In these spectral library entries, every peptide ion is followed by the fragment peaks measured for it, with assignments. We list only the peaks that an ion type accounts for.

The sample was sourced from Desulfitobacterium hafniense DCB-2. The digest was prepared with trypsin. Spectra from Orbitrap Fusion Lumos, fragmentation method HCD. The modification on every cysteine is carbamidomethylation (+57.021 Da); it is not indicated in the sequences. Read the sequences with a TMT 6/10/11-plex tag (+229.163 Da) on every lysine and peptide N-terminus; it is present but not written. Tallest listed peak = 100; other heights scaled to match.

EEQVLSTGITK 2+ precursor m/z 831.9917
230.171	96	tag ion
258.109	4	internal EQ
331.219	20	a(1)
357.178	4	internal EQV
359.215	33	b(1)
376.277	40	y(1)
459.315	4	y(2)-H2O
460.264	13	a(2)
477.325	35	y(2)
488.257	46	b(2)
588.321	25	a(3)
590.409	8	y(3)
616.316	100	b(3)
647.431	21	y(4)
687.390	25	a(4)
715.385	53	b(4)
748.479	20	y(5)
800.472	6	a(5)
822.982	7	prec-H2O++
828.469	33	b(5)
835.511	36	y(6)
897.492	8	b(6)-H2O
915.501	12	b(6)
948.596	31	y(7)
988.553	5	a(7)
998.537	6	b(7)-H2O
1016.553	6	b(7)
1047.663	9	y(8)
1055.558	8	b(8)-H2O
1073.571	16	b(8)
1158.657	6	a(9)
1175.724	11	y(9)
1186.659	7	b(9)
1304.762	8	y(10)
P(correct): 99%

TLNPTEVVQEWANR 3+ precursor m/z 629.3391
101.071	12	Q immonium
159.092	69	W immonium
175.120	19	y(1)
230.171	47	tag ion
272.137	7	y(2)-NH3
331.219	16	b(1)
360.200	10	y(3)
444.304	25	b(2)
530.353	12	a(3)
546.280	26	y(4)
558.347	100	b(3)
675.323	22	y(5)
738.438	12	b(5)-H2O
756.449	9	b(5)
786.356	12	y(6)-NH3
803.382	36	y(6)
857.495	11	a(6)
885.490	47	b(6)
902.451	27	y(7)
984.559	13	b(7)
1001.519	13	y(8)
1130.562	14	y(9)
P(correct): 99%